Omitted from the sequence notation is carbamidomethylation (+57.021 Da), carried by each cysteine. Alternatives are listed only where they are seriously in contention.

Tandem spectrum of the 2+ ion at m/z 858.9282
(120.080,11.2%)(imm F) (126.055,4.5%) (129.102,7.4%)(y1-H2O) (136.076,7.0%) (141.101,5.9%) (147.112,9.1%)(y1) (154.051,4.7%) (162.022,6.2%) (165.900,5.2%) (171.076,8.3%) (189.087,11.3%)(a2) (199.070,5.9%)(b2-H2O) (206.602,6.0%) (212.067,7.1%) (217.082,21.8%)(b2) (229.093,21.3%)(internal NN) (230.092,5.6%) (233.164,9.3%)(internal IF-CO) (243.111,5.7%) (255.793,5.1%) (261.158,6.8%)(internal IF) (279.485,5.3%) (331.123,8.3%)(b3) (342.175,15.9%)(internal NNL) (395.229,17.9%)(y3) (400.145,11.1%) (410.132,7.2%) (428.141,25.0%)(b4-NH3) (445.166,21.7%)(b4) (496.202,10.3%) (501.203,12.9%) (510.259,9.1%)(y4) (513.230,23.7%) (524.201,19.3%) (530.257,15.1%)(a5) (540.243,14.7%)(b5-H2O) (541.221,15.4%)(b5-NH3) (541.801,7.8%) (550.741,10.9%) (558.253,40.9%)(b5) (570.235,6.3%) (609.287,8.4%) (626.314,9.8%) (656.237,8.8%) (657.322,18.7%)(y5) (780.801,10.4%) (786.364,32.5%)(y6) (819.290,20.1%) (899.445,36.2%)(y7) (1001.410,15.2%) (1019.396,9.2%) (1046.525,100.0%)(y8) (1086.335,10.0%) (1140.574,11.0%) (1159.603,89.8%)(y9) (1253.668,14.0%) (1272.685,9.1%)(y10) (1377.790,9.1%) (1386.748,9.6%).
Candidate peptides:
  SENNLIFIEFDTFK (high)
Elemental formula: C80H117N17O25; Error: +0.7 ppm; Share of listed intensity explained: 64%; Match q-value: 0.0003; Order not fixed by the main ion series: S1-E2, T12-F13

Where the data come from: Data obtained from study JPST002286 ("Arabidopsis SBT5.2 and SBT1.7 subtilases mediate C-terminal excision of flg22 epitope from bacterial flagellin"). The sample: organism: Arabidopsis thaliana; strain: Columbia; material: native 2D gel piece of submerged culture medium; genotype: wild type; medium: B5 liquid medium with 1% sucrose; extract: in-gel Lys-C/trypsin digest; in-gel activity: highest active spot. Protein cleavage by trypsin. The spectra come from Q Exactive, and fragmentation was by HCD.